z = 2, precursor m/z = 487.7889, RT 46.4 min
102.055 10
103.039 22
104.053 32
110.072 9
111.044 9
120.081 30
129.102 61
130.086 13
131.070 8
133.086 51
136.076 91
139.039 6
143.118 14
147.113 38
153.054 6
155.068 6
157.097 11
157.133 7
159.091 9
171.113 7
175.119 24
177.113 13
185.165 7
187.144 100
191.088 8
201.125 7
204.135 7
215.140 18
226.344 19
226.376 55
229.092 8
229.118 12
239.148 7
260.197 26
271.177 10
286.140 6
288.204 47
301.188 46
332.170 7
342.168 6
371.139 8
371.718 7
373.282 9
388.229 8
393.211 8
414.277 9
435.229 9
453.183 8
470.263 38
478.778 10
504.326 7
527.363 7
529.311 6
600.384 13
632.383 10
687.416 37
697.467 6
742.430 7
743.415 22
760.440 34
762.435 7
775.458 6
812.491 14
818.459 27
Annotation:
imm. M: 104.053
y1-H2O+: 129.102
y1-NH3+: 130.086
y1+: 147.113
a2+: 187.144
b2+: 215.140
y2+: 260.197
y3+: 373.282
y4+: 504.326
y5+: 632.383
y6-NH3+: 743.415
y6+: 760.440
Ranking:
1. TLQQMLLK, probability 99%
Monoisotopic mass: 973.5630 Da | Mass error: +0.2 ppm | Explained intensity: 31% | Bond coverage: 6 of 7 | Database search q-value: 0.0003 | From protein: Inositol 1,4,5-trisphosphate-gated calcium channel ITPR3 (ITPR3, Q14573) | Residues: 1668-1675 | Measured neutral mass: 973.563 Da

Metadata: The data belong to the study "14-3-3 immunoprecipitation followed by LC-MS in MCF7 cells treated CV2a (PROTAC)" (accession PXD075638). Origin (species): Homo sapiens. Sample details: strain: MCF7; material: cells; extract: pan-14-3-3 immunoprecipitation. The proteins had been digested by trypsin. The instrument was Orbitrap Exploris 480, and the fragmentation method was HCD.